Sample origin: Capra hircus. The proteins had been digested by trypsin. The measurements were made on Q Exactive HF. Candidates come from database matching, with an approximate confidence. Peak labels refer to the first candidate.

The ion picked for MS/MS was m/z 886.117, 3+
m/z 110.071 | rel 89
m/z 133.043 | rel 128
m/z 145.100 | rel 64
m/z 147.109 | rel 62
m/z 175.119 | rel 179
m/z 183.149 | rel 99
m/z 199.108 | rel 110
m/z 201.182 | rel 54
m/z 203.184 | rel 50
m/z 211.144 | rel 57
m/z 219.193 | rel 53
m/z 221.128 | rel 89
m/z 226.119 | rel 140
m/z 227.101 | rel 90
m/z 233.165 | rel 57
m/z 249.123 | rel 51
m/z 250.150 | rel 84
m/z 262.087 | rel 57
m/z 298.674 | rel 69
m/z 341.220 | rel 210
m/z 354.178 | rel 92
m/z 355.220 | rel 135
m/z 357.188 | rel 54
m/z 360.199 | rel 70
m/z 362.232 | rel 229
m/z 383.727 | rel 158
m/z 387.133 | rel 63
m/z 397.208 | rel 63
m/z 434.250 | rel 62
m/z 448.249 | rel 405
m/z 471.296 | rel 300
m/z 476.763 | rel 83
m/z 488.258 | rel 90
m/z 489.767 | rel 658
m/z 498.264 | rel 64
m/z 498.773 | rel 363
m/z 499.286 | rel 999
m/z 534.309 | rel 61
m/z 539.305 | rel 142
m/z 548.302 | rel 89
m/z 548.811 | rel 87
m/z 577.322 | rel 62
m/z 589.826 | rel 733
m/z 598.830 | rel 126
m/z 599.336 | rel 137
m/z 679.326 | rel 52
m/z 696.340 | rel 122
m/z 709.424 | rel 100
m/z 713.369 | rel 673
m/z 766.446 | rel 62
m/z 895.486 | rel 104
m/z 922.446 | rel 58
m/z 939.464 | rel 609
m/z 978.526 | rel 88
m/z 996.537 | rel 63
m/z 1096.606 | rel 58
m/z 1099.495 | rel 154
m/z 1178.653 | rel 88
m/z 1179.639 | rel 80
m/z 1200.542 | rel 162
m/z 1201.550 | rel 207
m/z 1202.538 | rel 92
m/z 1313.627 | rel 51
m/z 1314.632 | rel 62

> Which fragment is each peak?
175.119,y1+
360.199,y3+
488.258,y4+
713.369,y6+
357.188,y6++
939.464,y8+
1099.495,y9+
1200.542,y10+
1313.627,y11+
362.232,b1+
499.286,b2+
250.150,b2++
298.674,b3++
709.424,b4+
355.220,b4++
766.446,b5+
383.727,b5++
895.486,b6+
448.249,b6++
996.537,b7+
498.773,b7++
548.302,b8++
598.830,b9++
696.340,y6-NH3+
922.446,y8-NH3+
978.526,b7-H2O+
489.767,b7-H2O++
539.305,b8-H2O++
1178.653,b9-H2O+
589.826,b9-H2O++
471.296,a2+
183.149,int(PL-CO)
199.108,int(PE-CO)
211.144,int(PL)
221.128,int(TF-CO)
226.119,int(PQ)
227.101,int(PE)
249.123,int(TF)
262.087,int(TC(+57.02))
354.178,int(PQQ)
387.133,int(C(+57.02)PE)
397.208,int(PLGE)
110.071,imm H
133.043,imm C(cam)
599.336,b9++ isotope
1201.550,y10+ isotope
1314.632,y11+ isotope

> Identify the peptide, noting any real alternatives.
(+304.21)-GHPLGETVTFLTC(+57.02)PEPQQGQR
Assignment confidence: almost certain, 99%

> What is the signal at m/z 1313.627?
That's y11+ at m/z 1313.627, in other words the last 11 residues (LTCPEPQQGQR), charge 1+.

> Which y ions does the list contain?
y1, y3, y4, y6, y8, y9, y10 and y11.